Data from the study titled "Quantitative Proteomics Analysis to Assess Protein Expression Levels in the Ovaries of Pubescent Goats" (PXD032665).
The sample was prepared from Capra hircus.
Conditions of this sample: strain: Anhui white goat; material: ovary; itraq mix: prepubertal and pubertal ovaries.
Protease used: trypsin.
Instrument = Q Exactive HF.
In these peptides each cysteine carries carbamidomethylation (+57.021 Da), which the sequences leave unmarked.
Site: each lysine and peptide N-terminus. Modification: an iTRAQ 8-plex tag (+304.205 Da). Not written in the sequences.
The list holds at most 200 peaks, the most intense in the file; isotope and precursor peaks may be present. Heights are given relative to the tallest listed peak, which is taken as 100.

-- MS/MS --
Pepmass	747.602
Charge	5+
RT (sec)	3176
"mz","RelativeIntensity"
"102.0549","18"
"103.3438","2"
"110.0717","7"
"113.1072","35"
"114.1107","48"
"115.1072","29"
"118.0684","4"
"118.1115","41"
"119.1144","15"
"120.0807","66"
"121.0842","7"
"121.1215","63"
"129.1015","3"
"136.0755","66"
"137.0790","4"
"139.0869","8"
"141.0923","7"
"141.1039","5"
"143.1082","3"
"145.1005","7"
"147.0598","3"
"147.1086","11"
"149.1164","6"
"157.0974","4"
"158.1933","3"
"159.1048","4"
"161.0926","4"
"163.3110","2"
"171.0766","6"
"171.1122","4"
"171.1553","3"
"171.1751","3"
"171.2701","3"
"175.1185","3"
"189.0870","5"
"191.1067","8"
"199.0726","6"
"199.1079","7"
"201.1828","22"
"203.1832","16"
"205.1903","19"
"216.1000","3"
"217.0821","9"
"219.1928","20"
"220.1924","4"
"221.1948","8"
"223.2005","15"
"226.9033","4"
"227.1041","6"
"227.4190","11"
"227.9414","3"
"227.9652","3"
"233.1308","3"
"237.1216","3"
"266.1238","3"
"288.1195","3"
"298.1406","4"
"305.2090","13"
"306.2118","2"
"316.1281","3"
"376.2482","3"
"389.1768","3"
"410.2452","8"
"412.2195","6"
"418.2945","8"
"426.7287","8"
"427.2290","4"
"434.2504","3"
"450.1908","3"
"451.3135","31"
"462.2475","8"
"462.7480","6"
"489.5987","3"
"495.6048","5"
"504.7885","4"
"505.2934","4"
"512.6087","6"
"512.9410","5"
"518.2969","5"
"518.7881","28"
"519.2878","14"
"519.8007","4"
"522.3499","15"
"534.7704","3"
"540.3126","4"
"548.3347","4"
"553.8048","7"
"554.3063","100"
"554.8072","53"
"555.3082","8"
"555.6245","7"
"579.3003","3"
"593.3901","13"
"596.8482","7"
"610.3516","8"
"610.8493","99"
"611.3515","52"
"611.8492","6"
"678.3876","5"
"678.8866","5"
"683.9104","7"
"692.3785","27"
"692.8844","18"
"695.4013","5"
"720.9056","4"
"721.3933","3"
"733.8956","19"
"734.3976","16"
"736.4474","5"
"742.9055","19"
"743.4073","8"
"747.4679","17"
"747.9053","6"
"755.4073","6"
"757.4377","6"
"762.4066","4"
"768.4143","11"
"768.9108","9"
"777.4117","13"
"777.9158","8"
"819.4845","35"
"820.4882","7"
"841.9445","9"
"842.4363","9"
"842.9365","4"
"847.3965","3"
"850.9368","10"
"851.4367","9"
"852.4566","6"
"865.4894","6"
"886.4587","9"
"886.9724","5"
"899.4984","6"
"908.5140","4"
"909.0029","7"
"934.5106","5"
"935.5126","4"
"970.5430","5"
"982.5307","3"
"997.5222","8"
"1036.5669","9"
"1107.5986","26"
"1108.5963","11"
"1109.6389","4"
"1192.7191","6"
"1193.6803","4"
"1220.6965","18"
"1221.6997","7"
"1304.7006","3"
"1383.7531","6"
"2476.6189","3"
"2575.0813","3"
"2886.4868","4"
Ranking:
* FREDALALYTSEAFSTNFKDPEAAK [0.99]
Modifications: only the fixed ones; Monoisotopic mass: 3732.9767 Da; Explained intensity: 67%; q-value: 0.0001; Protein match: Serpin domain-containing protein (LOC102174291, A0A452E6A2); Location: 150-174; Protein's organism: Capra hircus; Neutral mass: 3732.974 Da; Order not shown by the fragments: F1-D4, S11-E12, S15-N17, P21-E22
Annotated peaks:
- y1, 451.3135
- y2, 522.3499
- y3, 593.3901
- y5, 819.4845
- y5++, 410.2452
- y6, 934.5106
- y7++, 683.9104
- y8++, 757.4377
- y11++, 908.5140
- b4, 852.4566
- b4++, 426.7287
- b5++, 462.2475
- b6, 1036.5669
- b6++, 518.7881
- b7, 1107.5986
- b7++, 554.3063
- b8, 1220.6965
- b8++, 610.8493
- b9, 1383.7531
- b9++, 692.3785
- b10++, 742.9055
- b12++, 850.9368
- b13++, 886.4587
- y11-H2O++, 899.4984
- b10-H2O++, 733.8956
- b11-H2O++, 777.4117
- b12-H2O++, 841.9445
- int. TS-CO, 161.0926
- int. TS-H2O, 171.0766
- int. TS, 189.0870
- int. SE-H2O, 199.0726
- int. PE-CO, 199.1079
- int. SE, 217.0821
- int. PE, 227.1041
- int. SEA, 288.1195
- int. PEA, 298.1406
- int. KD, 548.3347
- int. FKD, 695.4013
- Imm-E, 102.0549
- Imm-Y, 136.0755
- cleaved tag, 305.2090
- reporter, 113.1072
- reporter, 114.1107
- reporter, 115.1072
- reporter, 118.1115
- reporter, 119.1144
- reporter, 121.1215
- Imm-Y M+1, 137.0790
- cleaved tag M+1, 306.2118
- b4++ M+1, 427.2290
- b5++ M+1, 462.7480
- b6++ M+1, 519.2878
- b7++ M+1, 554.8072
- b7++ M+2, 555.3082
- b8++ M+1, 611.3515
- b8++ M+2, 611.8492
- b9++ M+1, 692.8844
- b10-H2O++ M+1, 734.3976
- b10++ M+1, 743.4073
- b11-H2O++ M+1, 777.9158
- y5 M+1, 820.4882
- b12++ M+1, 851.4367
- y6 M+1, 935.5126
- b7 M+1, 1108.5963
- b8 M+1, 1221.6997